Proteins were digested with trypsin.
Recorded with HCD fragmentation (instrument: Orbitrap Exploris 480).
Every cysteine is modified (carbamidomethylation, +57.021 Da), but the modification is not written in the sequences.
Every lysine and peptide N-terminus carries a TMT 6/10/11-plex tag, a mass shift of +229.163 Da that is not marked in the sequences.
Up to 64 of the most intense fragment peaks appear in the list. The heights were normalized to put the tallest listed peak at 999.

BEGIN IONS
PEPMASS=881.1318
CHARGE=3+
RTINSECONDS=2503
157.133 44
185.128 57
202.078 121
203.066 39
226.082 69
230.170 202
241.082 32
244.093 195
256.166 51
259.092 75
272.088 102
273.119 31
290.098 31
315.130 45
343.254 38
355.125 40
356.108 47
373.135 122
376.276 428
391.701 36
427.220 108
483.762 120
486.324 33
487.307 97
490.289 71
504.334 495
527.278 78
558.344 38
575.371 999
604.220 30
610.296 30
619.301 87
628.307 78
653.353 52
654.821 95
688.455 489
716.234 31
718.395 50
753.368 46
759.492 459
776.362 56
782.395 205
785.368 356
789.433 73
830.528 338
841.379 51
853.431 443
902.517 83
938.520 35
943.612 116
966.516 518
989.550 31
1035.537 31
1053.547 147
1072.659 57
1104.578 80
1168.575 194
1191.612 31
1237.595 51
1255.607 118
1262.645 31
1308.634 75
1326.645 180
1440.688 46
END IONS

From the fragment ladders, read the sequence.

The precursor ion (m/z 881.1318, charge 3+) has a neutral mass of 2640.374 Da.

y ladder, starting at 19.018 for water plus a proton, read from the C-terminus:
y1 376.276: +357.258 = K(+229.16)
y2 504.334: +128.058 = Q
y3 575.371: +71.037 = A
y4 688.455: +113.084 = L/I
y5 759.492: +71.037 = A
y6 830.528: +71.036 = A
y7 943.612: +113.084 = L/I
y8 1072.659: +129.047 = E
Subtract the last y ion from the whole peptide (MH+): 1568.72 = a stretch of undetermined residues

b ladder, read from the N-terminal end, beginning with a proton (1.007):
b1 343.254: +342.247 = L/I with the terminal +229.16
b2 490.289: +147.035 = M(+15.99)
b3 653.353: +163.064 = Y
b4 782.395: +129.042 = E
b5 853.431: +71.036 = A
b6 966.516: +113.085 = L/I
b7 1053.547: +87.031 = S
b8 1168.575: +115.028 = maybe D
b9 1255.607: +87.032 = S
b10 1326.645: +71.038 = A
b11 1440.688: +114.043 = N

Joining the ladders at b 1440.688 and y 1072.659: 129.04 = E

Putting the steps together: LM[Oxidation]YEALS<115.028>SANEELAALAQK. This is not a full sequence. L stands for leucine or isoleucine, which have the same mass.

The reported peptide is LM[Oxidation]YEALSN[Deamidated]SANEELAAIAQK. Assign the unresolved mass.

N[Deamidated] accounts for the 115.028 gap (calc. 115.027).
The whole peptide comes to 2640.372 Da, against 2640.374 measured.

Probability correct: 99%
Peaks accounted for:
157.13: internal AL-CO
185.13: internal AL
203.07: internal SN[Deamidated]
226.08: internal NE-H2O
230.17: cleaved tag
241.08: internal EE-H2O
244.09: internal NE
256.17: internal LAA
259.09: internal EE
272.09: internal SN[Deamidated]S-H2O
273.12: internal SAN
290.10: internal SN[Deamidated]S
315.13: internal ANE
343.25: b1
355.13: internal NEE-H2O
373.14: internal NEE
376.28: y1
486.32: y2-H2O
487.31: y2-NH3
490.29: b2
504.33: y2
558.34: y3-NH3
575.37: y3
653.35: b3
688.46: y4
718.40: b4-CH4SO
759.49: y5
782.40: b4
789.43: b5-CH4SO
830.53: y6
853.43: b5
902.52: b6-CH4SO
938.52: a6
943.61: y7
966.52: b6
989.55: b7-CH4SO
1035.54: b7-H2O
1053.55: b7
1072.66: y8
1104.58: b8-CH4SO
1168.58: b8
1191.61: b9-CH4SO
1237.60: b9-H2O
1255.61: b9
1262.65: b10-CH4SO
1308.63: b10-H2O
1326.65: b10
1440.69: b11